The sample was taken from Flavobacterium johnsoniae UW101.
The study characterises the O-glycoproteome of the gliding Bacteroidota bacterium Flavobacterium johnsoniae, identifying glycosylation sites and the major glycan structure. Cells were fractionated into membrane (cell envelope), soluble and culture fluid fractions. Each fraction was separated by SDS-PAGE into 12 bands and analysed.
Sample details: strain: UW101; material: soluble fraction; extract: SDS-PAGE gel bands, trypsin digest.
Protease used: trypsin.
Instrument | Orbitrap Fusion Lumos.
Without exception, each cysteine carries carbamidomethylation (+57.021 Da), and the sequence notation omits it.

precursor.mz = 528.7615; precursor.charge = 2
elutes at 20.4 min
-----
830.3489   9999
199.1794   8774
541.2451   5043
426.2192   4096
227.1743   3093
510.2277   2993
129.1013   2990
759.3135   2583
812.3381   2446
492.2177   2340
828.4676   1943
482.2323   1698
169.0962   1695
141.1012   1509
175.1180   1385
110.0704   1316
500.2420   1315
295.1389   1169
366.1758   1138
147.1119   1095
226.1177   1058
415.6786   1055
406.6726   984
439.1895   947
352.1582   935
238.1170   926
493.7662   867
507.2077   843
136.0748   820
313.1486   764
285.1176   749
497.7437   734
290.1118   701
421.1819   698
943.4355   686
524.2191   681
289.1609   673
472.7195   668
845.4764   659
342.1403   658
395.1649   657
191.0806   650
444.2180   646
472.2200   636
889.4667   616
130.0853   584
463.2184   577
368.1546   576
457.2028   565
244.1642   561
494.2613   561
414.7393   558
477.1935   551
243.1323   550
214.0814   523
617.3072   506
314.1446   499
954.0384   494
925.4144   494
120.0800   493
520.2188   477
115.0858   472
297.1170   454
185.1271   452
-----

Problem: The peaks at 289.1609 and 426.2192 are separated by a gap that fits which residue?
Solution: The interval measures 137.0583 and matches histidine (H), residue mass 137.0589.

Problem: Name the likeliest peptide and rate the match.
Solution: IIAW[+31.9898]DHNR - probable, 90%

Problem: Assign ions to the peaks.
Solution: H immonium (110.0704), y1 (175.1180), int IA (185.1271), a2 (199.1794), b2 (227.1743), y2 (289.1609), int AW[+31.9898] (290.1118), y6-H2O^2 (406.6726), y6^2 (415.6786), y3 (426.2192), y7-H2O^2 (463.2184), y7^2 (472.2200), y7^2 isotope (472.7195), y4-NH3 (524.2191), y4 (541.2451), y5 (759.3135), y6-H2O (812.3381), y6 (830.3489), y7-H2O (925.4144), y7 (943.4355)

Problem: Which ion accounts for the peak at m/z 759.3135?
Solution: The m/z 759.3135 peak is y5, meaning the last 5 residues (WDHNR), charge 1+.

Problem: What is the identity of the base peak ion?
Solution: It is y6 at m/z 830.3489: the last 6 residues (AWDHNR), charge 1+.